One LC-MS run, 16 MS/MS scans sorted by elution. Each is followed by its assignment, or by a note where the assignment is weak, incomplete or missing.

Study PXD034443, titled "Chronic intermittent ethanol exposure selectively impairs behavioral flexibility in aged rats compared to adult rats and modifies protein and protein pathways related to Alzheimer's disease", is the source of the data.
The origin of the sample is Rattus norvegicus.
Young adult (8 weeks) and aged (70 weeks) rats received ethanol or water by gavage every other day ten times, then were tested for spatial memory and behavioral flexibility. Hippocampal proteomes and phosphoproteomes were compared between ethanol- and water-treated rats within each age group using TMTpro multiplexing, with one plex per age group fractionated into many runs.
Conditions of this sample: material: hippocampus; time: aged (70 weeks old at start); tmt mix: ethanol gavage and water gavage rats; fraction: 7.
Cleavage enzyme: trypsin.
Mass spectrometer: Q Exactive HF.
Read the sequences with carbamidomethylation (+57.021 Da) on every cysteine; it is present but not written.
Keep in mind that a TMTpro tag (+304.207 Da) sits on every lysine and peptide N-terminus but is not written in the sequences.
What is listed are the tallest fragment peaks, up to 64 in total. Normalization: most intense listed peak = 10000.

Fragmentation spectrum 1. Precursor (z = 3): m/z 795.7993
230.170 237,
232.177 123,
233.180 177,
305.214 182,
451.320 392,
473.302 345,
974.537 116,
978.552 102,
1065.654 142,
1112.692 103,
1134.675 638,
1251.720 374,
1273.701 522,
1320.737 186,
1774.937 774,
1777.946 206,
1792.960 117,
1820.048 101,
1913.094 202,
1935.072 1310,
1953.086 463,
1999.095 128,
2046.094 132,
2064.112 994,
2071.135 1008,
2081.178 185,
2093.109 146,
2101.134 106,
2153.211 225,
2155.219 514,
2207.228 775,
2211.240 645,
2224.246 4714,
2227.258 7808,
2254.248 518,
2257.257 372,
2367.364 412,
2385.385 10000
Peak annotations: nothing assigned
Potential peptides: not identified

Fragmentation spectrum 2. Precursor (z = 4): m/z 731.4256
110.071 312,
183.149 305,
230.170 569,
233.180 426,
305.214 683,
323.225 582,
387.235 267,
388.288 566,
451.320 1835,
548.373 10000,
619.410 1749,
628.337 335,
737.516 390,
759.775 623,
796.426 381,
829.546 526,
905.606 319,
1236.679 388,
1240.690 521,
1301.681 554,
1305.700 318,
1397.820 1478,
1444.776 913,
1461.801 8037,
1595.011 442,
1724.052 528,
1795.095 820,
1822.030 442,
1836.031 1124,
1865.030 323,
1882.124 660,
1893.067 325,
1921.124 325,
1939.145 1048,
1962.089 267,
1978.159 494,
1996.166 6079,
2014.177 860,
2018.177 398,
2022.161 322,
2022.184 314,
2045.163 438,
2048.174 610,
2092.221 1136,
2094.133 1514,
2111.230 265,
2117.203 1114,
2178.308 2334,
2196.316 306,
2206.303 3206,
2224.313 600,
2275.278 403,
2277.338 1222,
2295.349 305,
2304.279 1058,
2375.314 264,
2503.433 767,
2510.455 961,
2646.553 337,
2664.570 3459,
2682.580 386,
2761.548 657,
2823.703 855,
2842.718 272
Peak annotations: 305.214 tag ion, 451.320 y1, 548.373 y2, 619.410 y3, 737.516 b1, 829.546 y5, 905.606 b3-H3PO4, 1236.679 b15++, 1595.011 b6-H3PO4, 1724.052 b7-H3PO4, 1795.095 b8-H3PO4, 1822.030 b7, 1882.124 b9-H3PO4, 1893.067 b8, 1939.145 b10-H3PO4, 1962.089 b9-H2O, 1996.166 b11-H3PO4, 2094.133 b11, 2206.303 b13-H3PO4, 2277.338 b14-H3PO4, 2304.279 b13, 2375.314 b14
Potential peptides:
1. KVS(ph)KQEEASGGPLAPK (prob. 0.95)

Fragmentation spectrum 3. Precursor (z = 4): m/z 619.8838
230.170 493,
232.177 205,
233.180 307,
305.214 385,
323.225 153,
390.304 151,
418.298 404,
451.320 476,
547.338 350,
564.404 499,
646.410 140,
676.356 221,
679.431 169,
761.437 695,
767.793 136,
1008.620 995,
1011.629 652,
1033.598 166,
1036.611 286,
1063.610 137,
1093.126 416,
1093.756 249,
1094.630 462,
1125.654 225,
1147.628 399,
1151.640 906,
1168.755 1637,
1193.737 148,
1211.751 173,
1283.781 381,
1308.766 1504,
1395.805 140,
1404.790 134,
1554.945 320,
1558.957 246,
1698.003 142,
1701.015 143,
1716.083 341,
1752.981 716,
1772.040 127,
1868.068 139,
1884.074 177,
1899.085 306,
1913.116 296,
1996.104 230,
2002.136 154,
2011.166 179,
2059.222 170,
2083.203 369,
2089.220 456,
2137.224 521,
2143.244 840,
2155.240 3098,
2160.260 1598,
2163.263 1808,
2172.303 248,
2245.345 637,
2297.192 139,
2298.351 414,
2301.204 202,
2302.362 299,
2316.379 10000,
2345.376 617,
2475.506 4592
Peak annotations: 305.214 tag ion, 390.304 a1, 418.298 b1, 451.320 y1, 547.338 b2, 564.404 y2, 646.410 b3, 679.431 y3, 761.437 b4, 1168.755 y5, 1193.737 b5, 1283.781 y6, 1308.766 b6, 1716.083 y7, 1913.116 b9, 2059.222 y10
Potential peptides:
1. IEVDKN(deam)GKDIK (prob. 0.99)

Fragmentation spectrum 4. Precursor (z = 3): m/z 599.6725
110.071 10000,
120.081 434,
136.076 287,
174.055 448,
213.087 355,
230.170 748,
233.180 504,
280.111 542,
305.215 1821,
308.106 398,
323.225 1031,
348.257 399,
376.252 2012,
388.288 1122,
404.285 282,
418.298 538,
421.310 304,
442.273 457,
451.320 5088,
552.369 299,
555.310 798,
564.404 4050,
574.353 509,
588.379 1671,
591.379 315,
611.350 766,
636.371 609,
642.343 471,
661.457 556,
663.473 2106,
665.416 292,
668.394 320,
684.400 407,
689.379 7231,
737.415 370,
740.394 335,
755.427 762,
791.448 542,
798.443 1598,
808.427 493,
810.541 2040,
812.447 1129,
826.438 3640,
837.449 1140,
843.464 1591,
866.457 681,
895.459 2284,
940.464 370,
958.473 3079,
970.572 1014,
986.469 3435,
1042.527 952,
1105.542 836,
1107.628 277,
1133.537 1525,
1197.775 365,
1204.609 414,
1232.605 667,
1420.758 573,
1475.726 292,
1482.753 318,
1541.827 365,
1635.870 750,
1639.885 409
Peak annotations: 110.071 imm H, 120.081 imm F, 280.111 CF-CO internal, 305.215 tag ion, 308.106 CF internal, 348.257 a1, 376.252 b1, 451.320 y1, 564.404 y2, 574.353 b3, 663.473 y3, 689.379 b4, 798.443 a5, 808.427 b5-H2O, 810.541 y4, 826.438 b5, 958.473 a6, 970.572 y5, 986.469 b6, 1105.542 a7, 1107.628 y6, 1133.537 b7, 1204.609 a8, 1232.605 b8, 1420.758 y9
Potential peptides:
1. APTDHCFVLK isolated at M+1 (prob. 0.99)

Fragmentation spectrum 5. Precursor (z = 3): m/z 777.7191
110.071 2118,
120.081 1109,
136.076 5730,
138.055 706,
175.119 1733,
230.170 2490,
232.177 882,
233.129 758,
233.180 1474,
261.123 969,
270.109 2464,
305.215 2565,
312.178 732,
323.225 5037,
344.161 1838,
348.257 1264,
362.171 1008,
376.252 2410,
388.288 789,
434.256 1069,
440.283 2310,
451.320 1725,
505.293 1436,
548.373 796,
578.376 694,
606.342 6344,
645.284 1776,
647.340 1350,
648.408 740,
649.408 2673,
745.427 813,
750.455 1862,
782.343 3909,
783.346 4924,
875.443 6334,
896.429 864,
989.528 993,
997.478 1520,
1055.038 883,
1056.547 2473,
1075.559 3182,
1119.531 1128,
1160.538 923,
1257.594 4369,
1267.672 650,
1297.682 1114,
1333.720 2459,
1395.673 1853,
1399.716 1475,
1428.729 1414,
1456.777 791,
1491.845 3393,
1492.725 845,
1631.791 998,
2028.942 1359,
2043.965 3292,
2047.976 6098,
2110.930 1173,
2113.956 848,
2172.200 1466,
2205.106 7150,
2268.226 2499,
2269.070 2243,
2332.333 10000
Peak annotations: 110.071 imm H, 136.076 imm Y, 270.109 PGD internal, 305.215 tag ion, 312.178 y2, 344.161 PYT-H2O internal, 362.171 PYT internal, 434.256 b1, 505.293 b2, 606.342 b3, 782.343 y6, 875.443 b6, 1075.559 b8
Potential peptides:
1. EATPGDISPYTIPEEDRH (prob. 0.80)

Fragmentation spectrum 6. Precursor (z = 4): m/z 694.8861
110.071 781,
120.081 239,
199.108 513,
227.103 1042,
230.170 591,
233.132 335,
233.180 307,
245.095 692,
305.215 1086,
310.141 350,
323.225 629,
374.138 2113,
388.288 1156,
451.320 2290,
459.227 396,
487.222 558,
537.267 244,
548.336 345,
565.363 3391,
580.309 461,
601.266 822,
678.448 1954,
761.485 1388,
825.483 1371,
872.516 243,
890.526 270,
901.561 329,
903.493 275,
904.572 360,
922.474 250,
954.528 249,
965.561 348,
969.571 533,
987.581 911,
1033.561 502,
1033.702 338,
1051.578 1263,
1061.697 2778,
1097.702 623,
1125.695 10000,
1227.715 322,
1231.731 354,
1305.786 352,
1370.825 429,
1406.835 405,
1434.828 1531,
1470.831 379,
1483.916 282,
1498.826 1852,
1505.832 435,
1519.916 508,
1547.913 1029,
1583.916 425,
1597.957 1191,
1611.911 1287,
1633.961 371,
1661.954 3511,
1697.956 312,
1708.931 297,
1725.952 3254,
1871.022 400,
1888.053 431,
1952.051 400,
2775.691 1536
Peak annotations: 305.215 tag ion, 374.138 PEM(ox) internal, 451.320 y1, 487.222 PEM(ox)L internal, 548.336 y2-NH3, 565.363 y2, 601.266 PEM(ox)LN internal, 678.448 y3, 761.485 y4-CH4SO, 825.483 y4, 890.526 y5-CH4SO, 903.493 b10-NH3++, 954.528 y5, 987.581 y6-CH4SO, 1033.561 y6-H2O, 1051.578 y6, 1470.831 a7, 1498.826 b7, 1583.916 a8, 1611.911 b8, 1697.956 a9, 1708.931 b9-NH3, 1725.952 b9, 1952.051 b11
Potential peptides:
1. M(diox)QLKPMEINPEM(ox)LNK (prob. 0.55)
2. MQLKPM(diox)EINPEM(ox)LNK (prob. 0.30)
Too few site-determining ions to place the modification firmly.

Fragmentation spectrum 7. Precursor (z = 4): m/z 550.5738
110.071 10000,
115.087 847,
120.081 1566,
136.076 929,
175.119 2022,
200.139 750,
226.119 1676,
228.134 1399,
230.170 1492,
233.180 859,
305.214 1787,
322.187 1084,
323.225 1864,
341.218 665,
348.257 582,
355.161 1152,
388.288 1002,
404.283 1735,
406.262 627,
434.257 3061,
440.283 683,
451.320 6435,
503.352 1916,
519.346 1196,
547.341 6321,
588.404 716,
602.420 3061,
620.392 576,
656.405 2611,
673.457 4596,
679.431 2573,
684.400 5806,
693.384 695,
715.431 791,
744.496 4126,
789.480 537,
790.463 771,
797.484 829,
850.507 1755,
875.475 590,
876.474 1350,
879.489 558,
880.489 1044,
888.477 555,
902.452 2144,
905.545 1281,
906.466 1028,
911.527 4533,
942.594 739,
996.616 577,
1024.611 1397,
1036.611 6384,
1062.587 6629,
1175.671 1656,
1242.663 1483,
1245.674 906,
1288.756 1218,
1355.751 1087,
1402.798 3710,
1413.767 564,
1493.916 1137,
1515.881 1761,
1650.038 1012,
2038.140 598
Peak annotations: 110.071 imm H, 175.119 y1, 200.139 IN-CO internal, 228.134 IN internal, 305.214 tag ion, 341.218 INL internal, 406.262 a1, 434.257 b1, 519.346 a2, 547.341 b2, 656.405 a3, 684.400 b3, 693.384 y9-NH3++, 797.484 b4, 850.507 y4, 888.477 PN(deam)KQD internal, 911.527 b5, 996.616 a6, 1024.611 b6, 1062.587 y6, 1175.671 y7, 1288.756 y8, 1402.798 y9, 1515.881 y10
Potential peptides:
1. ELHINLIPN(deam)KQDR (prob. 0.95)

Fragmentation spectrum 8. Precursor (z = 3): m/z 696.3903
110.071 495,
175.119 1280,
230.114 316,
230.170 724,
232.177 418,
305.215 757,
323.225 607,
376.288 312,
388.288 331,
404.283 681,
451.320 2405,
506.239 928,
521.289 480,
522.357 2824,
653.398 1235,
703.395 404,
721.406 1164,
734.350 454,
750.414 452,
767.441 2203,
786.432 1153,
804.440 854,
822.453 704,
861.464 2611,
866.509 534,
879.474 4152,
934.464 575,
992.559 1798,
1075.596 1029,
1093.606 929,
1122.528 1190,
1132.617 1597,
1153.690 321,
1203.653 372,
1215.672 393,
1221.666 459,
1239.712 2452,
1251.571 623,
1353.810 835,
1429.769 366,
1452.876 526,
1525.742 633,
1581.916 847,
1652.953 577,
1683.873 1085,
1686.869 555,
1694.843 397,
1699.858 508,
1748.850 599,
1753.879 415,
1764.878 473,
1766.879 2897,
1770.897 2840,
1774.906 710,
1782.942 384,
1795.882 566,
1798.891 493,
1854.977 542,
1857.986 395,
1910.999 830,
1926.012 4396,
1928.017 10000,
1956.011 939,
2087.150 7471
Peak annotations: 230.114 TGA internal, 305.215 tag ion, 451.320 y1, 521.289 b2, 522.357 y2, 653.398 y3, 703.395 b4-H2O, 721.406 b4, 750.414 y4-NH3, 767.441 y4, 804.440 b5-H2O, 822.453 b5, 861.464 b6-H2O, 866.509 y5, 879.474 b6, 992.559 b7, 1075.596 b8-H2O, 1093.606 b8, 1132.617 b9-H2O, 1203.653 b10-H2O, 1221.666 b10
Potential peptides:
1. DTVTTGLTGAVNMAK (prob. 0.99)

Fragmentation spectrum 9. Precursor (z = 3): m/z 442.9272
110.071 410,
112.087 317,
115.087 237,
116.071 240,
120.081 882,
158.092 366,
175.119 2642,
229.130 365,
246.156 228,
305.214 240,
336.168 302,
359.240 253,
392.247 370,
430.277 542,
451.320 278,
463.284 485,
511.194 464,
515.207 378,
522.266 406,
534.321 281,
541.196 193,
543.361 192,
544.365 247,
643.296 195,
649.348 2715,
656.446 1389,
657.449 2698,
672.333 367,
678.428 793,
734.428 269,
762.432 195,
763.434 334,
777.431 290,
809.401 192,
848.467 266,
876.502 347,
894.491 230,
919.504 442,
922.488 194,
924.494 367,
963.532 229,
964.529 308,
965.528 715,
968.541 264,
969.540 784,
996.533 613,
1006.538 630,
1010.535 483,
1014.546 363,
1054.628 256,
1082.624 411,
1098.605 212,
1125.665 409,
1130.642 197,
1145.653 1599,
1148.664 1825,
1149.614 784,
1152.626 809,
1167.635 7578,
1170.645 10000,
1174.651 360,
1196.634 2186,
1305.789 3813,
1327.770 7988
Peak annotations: 112.087 imm R-NH3, 158.092 y1-NH3, 175.119 y1, 229.130 y2-NH3, 246.156 y2, 305.214 tag ion, 359.240 y3, 392.247 b1, 430.277 y4, 463.284 b2, 534.321 b3, 543.361 y5, 656.446 y6, 968.541 b7
Potential peptides:
1. SAADIIALAR, carrying a sodium ion in place of a proton (+21.982 Da) at an undetermined site (prob. 0.40)

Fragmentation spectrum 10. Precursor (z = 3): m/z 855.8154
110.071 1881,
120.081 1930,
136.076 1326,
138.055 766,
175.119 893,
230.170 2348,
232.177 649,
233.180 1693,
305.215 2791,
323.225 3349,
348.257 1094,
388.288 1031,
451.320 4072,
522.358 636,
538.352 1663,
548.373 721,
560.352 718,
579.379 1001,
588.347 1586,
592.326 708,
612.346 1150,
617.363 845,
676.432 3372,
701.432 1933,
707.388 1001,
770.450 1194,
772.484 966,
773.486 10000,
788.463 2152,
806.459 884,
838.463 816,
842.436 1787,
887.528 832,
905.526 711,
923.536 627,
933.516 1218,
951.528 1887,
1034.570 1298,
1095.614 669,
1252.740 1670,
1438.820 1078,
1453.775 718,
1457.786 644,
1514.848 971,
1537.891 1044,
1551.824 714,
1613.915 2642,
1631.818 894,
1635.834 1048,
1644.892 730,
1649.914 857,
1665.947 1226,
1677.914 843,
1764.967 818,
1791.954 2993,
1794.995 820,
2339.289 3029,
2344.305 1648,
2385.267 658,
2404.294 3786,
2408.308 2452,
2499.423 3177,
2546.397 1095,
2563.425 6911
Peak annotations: 305.215 tag ion, 348.257 a1, 451.320 y1, 522.358 y2, 560.352 b5-H2O++, 592.326 b3, 1252.740 b6, 1438.820 b7, 1537.891 b8, 1665.947 b9, 1794.995 b10
Potential peptides:
1. ATDLKDWVQETM(ox)AK isolated at M+1 (prob. 0.85)

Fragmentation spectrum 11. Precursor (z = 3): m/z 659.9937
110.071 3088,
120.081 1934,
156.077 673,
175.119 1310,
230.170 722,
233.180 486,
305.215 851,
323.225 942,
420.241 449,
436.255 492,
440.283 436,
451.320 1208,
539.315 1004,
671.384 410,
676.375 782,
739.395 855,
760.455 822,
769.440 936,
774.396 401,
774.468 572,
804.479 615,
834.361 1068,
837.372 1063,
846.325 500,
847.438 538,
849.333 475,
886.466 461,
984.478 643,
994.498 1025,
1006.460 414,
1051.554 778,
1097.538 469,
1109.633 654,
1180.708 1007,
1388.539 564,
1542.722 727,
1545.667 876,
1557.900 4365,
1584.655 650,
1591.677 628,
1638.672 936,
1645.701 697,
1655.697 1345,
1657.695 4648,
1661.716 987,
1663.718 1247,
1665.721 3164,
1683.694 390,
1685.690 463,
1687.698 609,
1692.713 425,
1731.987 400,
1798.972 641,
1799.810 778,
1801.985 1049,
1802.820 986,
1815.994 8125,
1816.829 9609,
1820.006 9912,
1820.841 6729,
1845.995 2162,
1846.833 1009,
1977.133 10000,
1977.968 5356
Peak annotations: 120.081 imm F, 305.215 tag ion, 436.255 b1, 451.320 y1, 984.478 b7, 994.498 y5, 1542.722 y11, 1977.968 parent
Potential peptides:
1. MAGSAFDFENMK and a sodium ion in place of a proton (+21.982 Da), position not fixed by the fragments (prob. 0.35)

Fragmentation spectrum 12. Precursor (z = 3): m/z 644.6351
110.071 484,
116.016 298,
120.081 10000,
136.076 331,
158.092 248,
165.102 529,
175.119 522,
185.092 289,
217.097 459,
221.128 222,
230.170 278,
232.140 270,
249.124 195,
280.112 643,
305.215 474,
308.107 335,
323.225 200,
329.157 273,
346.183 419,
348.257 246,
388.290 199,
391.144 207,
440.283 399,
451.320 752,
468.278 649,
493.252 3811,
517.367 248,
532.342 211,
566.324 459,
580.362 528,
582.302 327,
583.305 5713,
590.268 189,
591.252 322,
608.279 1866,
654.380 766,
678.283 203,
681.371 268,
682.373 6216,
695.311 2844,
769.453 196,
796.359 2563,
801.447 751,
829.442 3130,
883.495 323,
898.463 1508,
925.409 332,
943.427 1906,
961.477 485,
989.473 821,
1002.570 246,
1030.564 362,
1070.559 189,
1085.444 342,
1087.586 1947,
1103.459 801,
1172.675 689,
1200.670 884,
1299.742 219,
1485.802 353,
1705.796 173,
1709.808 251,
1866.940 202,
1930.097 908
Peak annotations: 120.081 imm F, 136.076 imm Y, 158.092 y1-NH3, 175.119 y1, 221.128 FT-CO internal, 232.140 y2, 249.124 FT internal, 280.112 FC-CO internal, 305.215 tag ion, 308.107 FC internal, 329.157 y3-NH3, 346.183 y3, 440.283 a1, 468.278 b1, 493.252 y4, 583.305 b2, 591.252 y5-NH3, 608.279 y5, 654.380 a3, 678.283 y6-NH3, 682.373 b3, 695.311 y6, 796.359 y7, 801.447 a4, 829.442 b4, 925.409 y8-H2O, 943.427 y8, 961.477 a5, 989.473 b5, 1085.444 y9-H2O, 1103.459 y9
Potential peptides:
1. YDVFCFTSN(deam)FNGR (prob. 0.99)

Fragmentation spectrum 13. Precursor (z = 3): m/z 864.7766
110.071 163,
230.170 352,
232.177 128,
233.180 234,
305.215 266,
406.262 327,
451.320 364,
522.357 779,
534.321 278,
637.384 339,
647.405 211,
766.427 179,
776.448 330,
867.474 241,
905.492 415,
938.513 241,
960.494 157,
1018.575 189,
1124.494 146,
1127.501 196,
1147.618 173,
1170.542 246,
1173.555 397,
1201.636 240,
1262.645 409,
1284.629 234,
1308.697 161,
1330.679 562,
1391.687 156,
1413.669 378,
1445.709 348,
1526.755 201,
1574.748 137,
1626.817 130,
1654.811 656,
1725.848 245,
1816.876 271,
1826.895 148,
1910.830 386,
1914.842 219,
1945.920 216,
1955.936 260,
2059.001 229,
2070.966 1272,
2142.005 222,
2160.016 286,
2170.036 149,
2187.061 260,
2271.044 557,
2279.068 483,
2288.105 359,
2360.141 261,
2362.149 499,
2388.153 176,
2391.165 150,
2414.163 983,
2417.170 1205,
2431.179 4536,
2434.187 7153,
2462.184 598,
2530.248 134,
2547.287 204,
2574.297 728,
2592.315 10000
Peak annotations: 305.215 tag ion, 406.262 b1, 451.320 y1, 522.357 y2, 534.321 b2, 637.384 y3, 647.405 b3, 766.427 y4, 776.448 b4, 867.474 y5, 905.492 b5, 938.513 y6, 1018.575 b6, 1147.618 b7, 1262.645 b8, 1330.679 y9, 1413.669 b9, 1445.709 y10, 1526.755 b10, 1574.748 y11, 1626.817 a11, 1654.811 b11, 1725.848 b12, 1816.876 y13, 1826.895 b13, 1945.920 y14, 1955.936 b14, 2059.001 y15, 2070.966 b15, 2142.005 b16, 2170.036 y16-NH3, 2187.061 y16, 2592.315 parent
Potential peptides:
1. TQLEELEDELQATEDAK and a sodium ion in place of a proton (+21.982 Da), position not fixed by the fragments (prob. 0.90)

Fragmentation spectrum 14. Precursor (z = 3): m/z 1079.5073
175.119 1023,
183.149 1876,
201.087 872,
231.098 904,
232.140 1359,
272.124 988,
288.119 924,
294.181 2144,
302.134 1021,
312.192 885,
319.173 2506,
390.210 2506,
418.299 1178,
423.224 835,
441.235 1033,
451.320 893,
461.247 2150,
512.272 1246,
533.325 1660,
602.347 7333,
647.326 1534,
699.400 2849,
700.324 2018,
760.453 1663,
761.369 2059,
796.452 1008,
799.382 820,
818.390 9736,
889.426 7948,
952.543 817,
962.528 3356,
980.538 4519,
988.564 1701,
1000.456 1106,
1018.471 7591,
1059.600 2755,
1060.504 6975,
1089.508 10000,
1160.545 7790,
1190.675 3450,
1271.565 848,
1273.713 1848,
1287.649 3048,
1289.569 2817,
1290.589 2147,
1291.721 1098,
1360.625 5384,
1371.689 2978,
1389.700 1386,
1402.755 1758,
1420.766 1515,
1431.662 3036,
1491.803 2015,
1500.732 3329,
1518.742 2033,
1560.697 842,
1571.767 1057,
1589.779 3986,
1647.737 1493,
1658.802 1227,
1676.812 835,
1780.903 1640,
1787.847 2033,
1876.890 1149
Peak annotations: 175.119 y1, 201.087 EA internal, 231.098 TE internal, 232.140 y2, 272.124 EAA internal, 288.119 EAS internal, 294.181 PIT-H2O internal, 302.134 TEA internal, 312.192 PIT internal, 319.173 y3, 390.210 y4, 418.299 b1, 441.235 PITE internal, 461.247 y5, 512.272 PITEA internal, 533.325 b2, 602.347 b3-H3PO4, 647.326 y6, 699.400 b4-H3PO4, 700.324 b3, 761.369 y7, 796.452 b5-H3PO4, 818.390 y8, 889.426 y9, 980.538 b7-H3PO4, 1000.456 y10-H2O, 1018.471 y10, 1060.504 b7-H2O, 1089.508 y11, 1160.545 y12, 1190.675 b9-H3PO4, 1291.721 b10-H3PO4, 1360.625 y14, 1371.689 b10-H2O, 1389.700 b10, 1420.766 b11-H3PO4, 1431.662 y15, 1491.803 b12-H3PO4, 1500.732 b11-H2O, 1518.742 b11, 1560.697 y16, 1571.767 b12-H2O, 1589.779 b12, 1647.737 y17, 1658.802 b13-H2O, 1676.812 b13, 1787.847 b14-H2O, 1876.890 b15
Potential peptides:
1. LDS(ph)PPPSPITEASEAAEAAEAGNWAASGR (prob. 0.99)

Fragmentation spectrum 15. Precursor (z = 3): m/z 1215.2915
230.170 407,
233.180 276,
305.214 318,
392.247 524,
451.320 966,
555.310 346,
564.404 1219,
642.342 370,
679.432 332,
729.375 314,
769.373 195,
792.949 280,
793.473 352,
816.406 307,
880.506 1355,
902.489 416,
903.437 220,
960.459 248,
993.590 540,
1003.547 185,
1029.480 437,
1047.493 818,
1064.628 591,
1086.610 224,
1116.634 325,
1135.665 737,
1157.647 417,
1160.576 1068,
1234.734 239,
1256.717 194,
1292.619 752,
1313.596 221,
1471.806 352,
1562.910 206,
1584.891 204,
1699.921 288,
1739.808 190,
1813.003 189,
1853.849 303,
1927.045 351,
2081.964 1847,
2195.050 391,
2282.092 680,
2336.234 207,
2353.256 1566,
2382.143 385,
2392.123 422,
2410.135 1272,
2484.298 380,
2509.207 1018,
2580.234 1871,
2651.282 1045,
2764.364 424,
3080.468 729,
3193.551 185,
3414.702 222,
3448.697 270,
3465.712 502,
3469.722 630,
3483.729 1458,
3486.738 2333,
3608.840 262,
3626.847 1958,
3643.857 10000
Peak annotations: 305.214 tag ion, 392.247 b1, 451.320 y1, 555.310 b2, 564.404 y2, 642.342 b3, 679.432 y3, 729.375 b4, 793.473 y4, 816.406 b5, 880.506 y5, 903.437 b6, 960.459 b7, 993.590 y6, 1029.480 b8-H2O, 1047.493 b8, 1064.628 y7, 1135.665 y8, 1160.576 b9, 1234.734 y9, 1562.910 y12, 1699.921 y13, 1813.003 y14, 1927.045 y15, 2081.964 b17, 2195.050 b18, 2282.092 b19, 2336.234 y19-NH3, 2353.256 y19, 2382.143 a20, 2392.123 b20-H2O, 2410.135 b20, 2484.298 y20, 2509.207 b21, 2580.234 b22, 2651.282 b23, 2764.364 b24, 3080.468 b27, 3193.551 b28, 3643.857 parent
Potential peptides:
1. SYSSSSGSLMPSLENLDLSQVAAISNDLK plus a sodium ion in place of a proton (+21.982 Da), site not determined (prob. 0.90)

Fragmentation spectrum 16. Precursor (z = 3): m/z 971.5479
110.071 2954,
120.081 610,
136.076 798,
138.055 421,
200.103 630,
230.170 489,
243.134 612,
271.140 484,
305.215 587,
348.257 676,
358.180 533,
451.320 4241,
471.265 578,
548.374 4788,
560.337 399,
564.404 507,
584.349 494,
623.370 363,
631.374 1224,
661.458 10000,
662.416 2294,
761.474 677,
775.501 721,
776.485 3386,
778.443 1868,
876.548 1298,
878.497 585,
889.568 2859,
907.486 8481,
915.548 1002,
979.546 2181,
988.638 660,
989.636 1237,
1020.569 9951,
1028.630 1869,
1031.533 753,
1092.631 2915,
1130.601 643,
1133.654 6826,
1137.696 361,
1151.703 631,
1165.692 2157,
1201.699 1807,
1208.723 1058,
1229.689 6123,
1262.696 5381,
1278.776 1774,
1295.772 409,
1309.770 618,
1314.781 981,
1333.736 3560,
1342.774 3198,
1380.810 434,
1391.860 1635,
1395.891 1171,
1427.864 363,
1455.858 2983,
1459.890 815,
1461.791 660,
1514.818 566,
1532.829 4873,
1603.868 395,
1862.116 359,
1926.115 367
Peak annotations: 120.081 imm F, 136.076 imm Y, 200.103 AQ internal, 243.134 EL internal, 271.140 AQA internal, 305.215 tag ion, 451.320 y1, 560.337 b3, 564.404 y2, 631.374 b4, 661.458 y3, 776.485 y4, 778.443 b5, 889.568 y5, 907.486 b6, 988.638 y6, 1020.569 b7, 1133.654 b8, 1151.703 y7, 1208.723 y8, 1262.696 b9, 1309.770 y9, 1333.736 b10, 1380.810 y10, 1461.791 b11, 1514.818 b12-H2O, 1532.829 b12, 1603.868 b13
Potential peptides:
1. PGTAFELLEAQAATGYVIDPIK (prob. 0.99)